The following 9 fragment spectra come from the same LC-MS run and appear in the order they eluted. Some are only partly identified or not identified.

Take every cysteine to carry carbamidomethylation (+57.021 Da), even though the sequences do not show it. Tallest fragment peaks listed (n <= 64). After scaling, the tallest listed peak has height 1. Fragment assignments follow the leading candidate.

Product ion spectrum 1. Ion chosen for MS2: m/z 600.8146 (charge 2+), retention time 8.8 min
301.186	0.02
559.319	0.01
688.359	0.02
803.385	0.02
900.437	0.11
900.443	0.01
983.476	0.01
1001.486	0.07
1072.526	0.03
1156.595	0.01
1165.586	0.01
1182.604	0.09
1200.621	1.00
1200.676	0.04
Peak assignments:
| m/z | ion |
|---|---|
| 301.186 | b3 |
| 559.319 | y5 |
| 688.359 | y6 |
| 803.385 | y7 |
| 900.443 | y8 |
| 983.476 | y9-H2O |
| 1001.486 | y9 |
| 1072.526 | y10 |
| 1200.621 | prec |
Suggested sequence: KATPDELEAAR (high)
Calculated monoisotopic mass: 1199.6146 Da
Precursor error: +0.0 ppm
Intensity explained: 82%

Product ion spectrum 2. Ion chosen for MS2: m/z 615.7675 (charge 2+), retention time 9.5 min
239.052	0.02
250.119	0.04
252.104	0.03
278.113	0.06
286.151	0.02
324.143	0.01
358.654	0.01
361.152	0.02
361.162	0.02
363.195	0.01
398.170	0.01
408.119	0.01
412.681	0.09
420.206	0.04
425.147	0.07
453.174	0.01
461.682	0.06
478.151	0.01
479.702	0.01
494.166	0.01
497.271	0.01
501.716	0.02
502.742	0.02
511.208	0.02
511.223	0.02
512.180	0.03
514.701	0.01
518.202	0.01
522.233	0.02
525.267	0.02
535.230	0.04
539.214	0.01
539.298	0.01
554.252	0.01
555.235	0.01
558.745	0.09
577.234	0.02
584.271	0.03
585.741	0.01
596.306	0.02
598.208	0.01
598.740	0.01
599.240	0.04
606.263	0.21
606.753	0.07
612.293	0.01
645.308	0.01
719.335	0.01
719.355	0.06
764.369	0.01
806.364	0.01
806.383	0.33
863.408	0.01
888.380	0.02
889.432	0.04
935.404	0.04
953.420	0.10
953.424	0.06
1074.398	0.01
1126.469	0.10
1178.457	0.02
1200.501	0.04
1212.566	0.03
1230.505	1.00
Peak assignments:
| m/z | ion |
|---|---|
| 250.119 | a2 |
| 278.113 | b2 |
| 361.152 | b3-CH4SO |
| 408.119 | b3-NH3 |
| 420.206 | y4 |
| 425.147 | b3 |
| 494.166 | b4-H2O |
| 511.223 | int. YM(+15.99)SL |
| 512.180 | b4 |
| 518.202 | y5-NH3 |
| 535.230 | y5 |
| 558.745 | y10²⁺ |
| 606.263 | y6 |
| 606.753 | prec-H2O²⁺ |
| 719.355 | y7 |
| 806.383 | y8 |
| 935.404 | y9-H2O |
| 953.424 | y9 |
Suggested sequence: NYM(+15.99)SLADGSEK (very high)
Calculated monoisotopic mass: 1229.5234 Da
Precursor error: -2.4 ppm
Intensity explained: 37%

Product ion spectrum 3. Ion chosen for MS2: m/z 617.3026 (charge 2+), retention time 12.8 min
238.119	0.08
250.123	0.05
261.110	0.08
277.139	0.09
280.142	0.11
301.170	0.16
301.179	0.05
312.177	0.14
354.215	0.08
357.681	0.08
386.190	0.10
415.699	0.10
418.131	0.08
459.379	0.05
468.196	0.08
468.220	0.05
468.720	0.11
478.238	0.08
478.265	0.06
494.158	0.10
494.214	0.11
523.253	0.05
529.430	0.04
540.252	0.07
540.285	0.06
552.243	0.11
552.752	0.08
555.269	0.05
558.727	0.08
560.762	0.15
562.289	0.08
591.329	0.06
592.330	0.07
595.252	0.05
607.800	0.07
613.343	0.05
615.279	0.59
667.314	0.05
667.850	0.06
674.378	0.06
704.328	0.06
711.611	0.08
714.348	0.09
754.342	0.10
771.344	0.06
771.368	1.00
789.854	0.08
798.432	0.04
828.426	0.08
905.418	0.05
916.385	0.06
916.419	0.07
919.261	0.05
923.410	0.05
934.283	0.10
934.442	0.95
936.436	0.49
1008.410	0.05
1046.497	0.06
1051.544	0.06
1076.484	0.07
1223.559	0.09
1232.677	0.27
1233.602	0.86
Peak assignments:
| m/z | ion |
|---|---|
| 312.177 | y2 |
| 357.681 | y6²⁺ |
| 386.190 | y7²⁺ |
| 552.243 | y9-NH3²⁺ |
| 560.762 | y9²⁺ |
| 615.279 | y5 |
| 714.348 | y6 |
| 754.342 | y7-NH3 |
| 771.368 | y7 |
| 916.419 | y8-H2O |
| 934.442 | y8 |
| 1233.602 | prec |
Suggested sequence: IWYGVSTDHR (very high)
Calculated monoisotopic mass: 1232.5938 Da
Precursor error: -2.6 ppm
Intensity explained: 50%

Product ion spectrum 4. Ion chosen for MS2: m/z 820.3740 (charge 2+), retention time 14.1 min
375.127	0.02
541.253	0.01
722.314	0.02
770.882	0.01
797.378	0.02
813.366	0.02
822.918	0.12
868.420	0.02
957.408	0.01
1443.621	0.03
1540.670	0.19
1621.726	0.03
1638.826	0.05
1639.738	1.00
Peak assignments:
| m/z | ion |
|---|---|
| 722.314 | y12²⁺ |
| 797.378 | y6 |
| 868.420 | y7 |
| 957.408 | b9 |
| 1443.621 | y12 |
| 1540.670 | y13 |
| 1639.738 | prec |
Suggested sequence: VPQTDCAANMELYK (high)
Calculated monoisotopic mass: 1638.7382 Da
Precursor error: -2.9 ppm
Intensity explained: 83%

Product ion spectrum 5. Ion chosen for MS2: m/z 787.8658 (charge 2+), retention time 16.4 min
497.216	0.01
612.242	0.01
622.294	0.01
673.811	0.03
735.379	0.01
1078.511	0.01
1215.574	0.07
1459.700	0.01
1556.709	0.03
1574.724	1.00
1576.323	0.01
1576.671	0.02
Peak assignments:
| m/z | ion |
|---|---|
| 497.216 | b4 |
| 612.242 | b5 |
| 622.294 | y5 |
| 673.811 | y11²⁺ |
| 735.379 | y6 |
| 1078.511 | y9 |
| 1215.574 | y10 |
| 1459.700 | y12 |
| 1574.724 | prec |
Suggested sequence: DIMHDEVLTMSQR (moderate); or DIMHDEVLTM(+15.99)AQR (very low)

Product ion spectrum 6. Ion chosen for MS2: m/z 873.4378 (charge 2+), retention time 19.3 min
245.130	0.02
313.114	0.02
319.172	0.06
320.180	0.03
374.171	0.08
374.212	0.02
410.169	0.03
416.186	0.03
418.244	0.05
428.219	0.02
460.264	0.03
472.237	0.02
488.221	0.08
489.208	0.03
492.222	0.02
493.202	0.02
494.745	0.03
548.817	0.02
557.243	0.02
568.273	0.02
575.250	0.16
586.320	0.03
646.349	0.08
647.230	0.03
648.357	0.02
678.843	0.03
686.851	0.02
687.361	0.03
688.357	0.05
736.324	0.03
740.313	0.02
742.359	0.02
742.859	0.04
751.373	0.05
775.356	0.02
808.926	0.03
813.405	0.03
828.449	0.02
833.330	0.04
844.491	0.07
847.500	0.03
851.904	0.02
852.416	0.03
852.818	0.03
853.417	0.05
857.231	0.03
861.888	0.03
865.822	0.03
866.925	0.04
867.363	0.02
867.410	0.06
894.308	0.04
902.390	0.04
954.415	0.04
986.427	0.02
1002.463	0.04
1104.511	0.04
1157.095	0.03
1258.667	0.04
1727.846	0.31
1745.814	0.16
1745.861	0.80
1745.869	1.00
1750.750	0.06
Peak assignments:
| m/z | ion |
|---|---|
| 245.130 | b2 |
| 319.172 | y3 |
| 374.171 | b3 |
| 418.244 | y4 |
| 488.221 | b4 |
| 557.243 | b5-H2O |
| 575.250 | b5 |
| 586.320 | y11²⁺ |
| 646.349 | y6 |
| 686.851 | y13²⁺ |
| 742.359 | y14-H2O²⁺ |
| 742.859 | y14-NH3²⁺ |
| 751.373 | y14²⁺ |
| 844.491 | y8 |
| 902.390 | b8 |
| 1258.667 | y12 |
| 1745.869 | prec |
Suggested sequence: MLENSPTEVVDIVGSR (very high)
Calculated monoisotopic mass: 1744.8665 Da
Precursor error: -3.2 ppm
Intensity explained: 42%

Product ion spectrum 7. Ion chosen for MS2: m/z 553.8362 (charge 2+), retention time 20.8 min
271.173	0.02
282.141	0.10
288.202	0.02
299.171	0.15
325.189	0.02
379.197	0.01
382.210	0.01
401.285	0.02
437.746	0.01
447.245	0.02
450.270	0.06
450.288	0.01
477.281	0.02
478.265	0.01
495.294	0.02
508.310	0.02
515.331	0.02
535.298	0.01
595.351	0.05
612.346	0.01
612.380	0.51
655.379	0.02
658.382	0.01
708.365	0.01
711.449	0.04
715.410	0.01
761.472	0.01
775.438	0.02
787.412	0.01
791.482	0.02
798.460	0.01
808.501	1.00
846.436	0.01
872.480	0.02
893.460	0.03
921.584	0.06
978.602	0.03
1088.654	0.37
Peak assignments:
| m/z | ion |
|---|---|
| 271.173 | a3 |
| 282.141 | b3-NH3 |
| 288.202 | y2 |
| 299.171 | b3 |
| 379.197 | b4-NH3 |
| 401.285 | y3 |
| 477.281 | b5-H2O |
| 478.265 | b5-NH3 |
| 495.294 | b5 |
| 515.331 | y4 |
| 595.351 | y5-NH3 |
| 612.380 | y5 |
| 711.449 | y6 |
| 791.482 | y7-NH3 |
| 808.501 | y7 |
| 921.584 | y8 |
| 978.602 | y9 |
Suggested sequence: QGLPVPNILR (very high)
Calculated monoisotopic mass: 1105.6608 Da
Precursor error: -2.6 ppm
Intensity explained: 74%

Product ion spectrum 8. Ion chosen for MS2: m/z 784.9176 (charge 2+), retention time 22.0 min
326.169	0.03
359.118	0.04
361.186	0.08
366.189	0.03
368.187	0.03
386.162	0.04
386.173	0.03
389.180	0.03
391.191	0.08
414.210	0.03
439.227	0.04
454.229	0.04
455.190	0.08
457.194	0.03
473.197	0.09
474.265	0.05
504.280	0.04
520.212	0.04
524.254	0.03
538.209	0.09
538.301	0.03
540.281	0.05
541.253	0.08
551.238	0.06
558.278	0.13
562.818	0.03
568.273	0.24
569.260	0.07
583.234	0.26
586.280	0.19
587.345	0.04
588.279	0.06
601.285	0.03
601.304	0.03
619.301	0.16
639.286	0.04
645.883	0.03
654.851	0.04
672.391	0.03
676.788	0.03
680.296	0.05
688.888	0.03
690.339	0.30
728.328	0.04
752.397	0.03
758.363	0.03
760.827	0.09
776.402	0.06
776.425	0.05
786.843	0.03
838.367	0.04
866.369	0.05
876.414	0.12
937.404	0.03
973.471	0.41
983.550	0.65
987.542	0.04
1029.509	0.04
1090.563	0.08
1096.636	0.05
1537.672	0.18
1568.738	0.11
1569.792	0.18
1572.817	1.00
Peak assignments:
| m/z | ion |
|---|---|
| 361.186 | y3 |
| 386.162 | b4 |
| 455.190 | b5-H2O |
| 473.197 | b5 |
| 474.265 | y4 |
| 568.273 | b6-H2O |
| 569.260 | b6-NH3 |
| 586.280 | b6 |
| 587.345 | y5 |
| 776.402 | prec-NH3²⁺ |
| 983.550 | y9 |
| 1096.636 | y10 |
Suggested sequence: AEANSIPGLEILADR (high)
Calculated monoisotopic mass: 1567.8206 Da
Precursor error: +0.0 ppm
Intensity explained: 26%

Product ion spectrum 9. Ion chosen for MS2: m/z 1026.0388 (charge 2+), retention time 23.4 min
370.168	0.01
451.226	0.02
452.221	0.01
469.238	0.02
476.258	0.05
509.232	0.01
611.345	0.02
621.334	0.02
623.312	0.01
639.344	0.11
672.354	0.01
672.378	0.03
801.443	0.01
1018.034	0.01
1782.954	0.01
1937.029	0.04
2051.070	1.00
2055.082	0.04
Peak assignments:
| m/z | ion |
|---|---|
| 370.168 | b4 |
| 451.226 | b5-H2O |
| 469.238 | b5 |
| 476.258 | y4 |
| 509.232 | b6-NH3 |
| 611.345 | a7 |
| 621.334 | b7-H2O |
| 639.344 | b7 |
| 672.378 | y6 |
| 1782.954 | y17 |
| 1937.029 | y19 |
| 2051.070 | prec |
Suggested sequence: NPGTVGLPMEAALQPVPGFR (high)
Calculated monoisotopic mass: 2050.0670 Da
Precursor error: -1.9 ppm
Intensity explained: 94%

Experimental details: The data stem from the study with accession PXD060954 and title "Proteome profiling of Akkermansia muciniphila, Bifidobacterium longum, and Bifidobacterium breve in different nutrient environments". The sample material stems from Akkermansia muciniphila ATCC BAA-835. Sample conditions: strain: ATCC BAA-835; treatment: monoculture; medium: BHI base medium; material: cell pellet; time: 24 h. The digesting enzyme was trypsin. Acquisition instrument: timsTOF Pro.